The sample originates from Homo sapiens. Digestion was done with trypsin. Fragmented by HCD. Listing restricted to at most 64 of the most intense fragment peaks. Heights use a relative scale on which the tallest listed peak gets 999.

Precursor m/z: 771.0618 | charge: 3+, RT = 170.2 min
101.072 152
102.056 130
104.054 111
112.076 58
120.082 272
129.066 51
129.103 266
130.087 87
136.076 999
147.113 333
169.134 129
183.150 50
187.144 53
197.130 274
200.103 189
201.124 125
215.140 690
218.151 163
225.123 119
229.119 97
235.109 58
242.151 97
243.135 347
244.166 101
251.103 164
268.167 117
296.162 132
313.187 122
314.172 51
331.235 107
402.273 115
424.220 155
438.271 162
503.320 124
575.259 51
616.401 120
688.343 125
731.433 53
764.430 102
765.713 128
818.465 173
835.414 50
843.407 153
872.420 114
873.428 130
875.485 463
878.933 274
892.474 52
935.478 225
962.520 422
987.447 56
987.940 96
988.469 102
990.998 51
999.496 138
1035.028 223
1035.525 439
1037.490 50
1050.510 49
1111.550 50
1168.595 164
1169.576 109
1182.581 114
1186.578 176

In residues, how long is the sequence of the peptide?
It contains 22 residues.

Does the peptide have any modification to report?
No, nothing to report.

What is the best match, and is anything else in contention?
ELAQLARMTDGYSGSDLTALAK, 99%

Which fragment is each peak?
imm. Q (101.072); a1 (102.056); imm. M (104.054); y1-18 (129.103); y1-17 (130.087); imm. Y (136.076); y1 (147.113); internal AQ (200.103); y2-17 (201.124); a2 (215.140); y2 (218.151); b2-18 (225.123); internal DL (229.119); internal QL (242.151); b2 (243.135); internal YS (251.103); b3-18 (296.162); internal LAQ (313.187); b3 (314.172); y3 (331.235); y4 (402.273); b4-18 (424.220); y5 (503.320); y6 (616.401); y7 (731.433); y8 (818.465); y16^2+ (843.407); y9 (875.485); y17^2+ (878.933); y18^2+ (935.478); y10 (962.520); y19-17^2+ (990.998); y19^2+ (999.496); y20^2+ (1035.028); y20^2+ isotope (1035.525); b10-18 (1111.550); b11-17 (1169.576)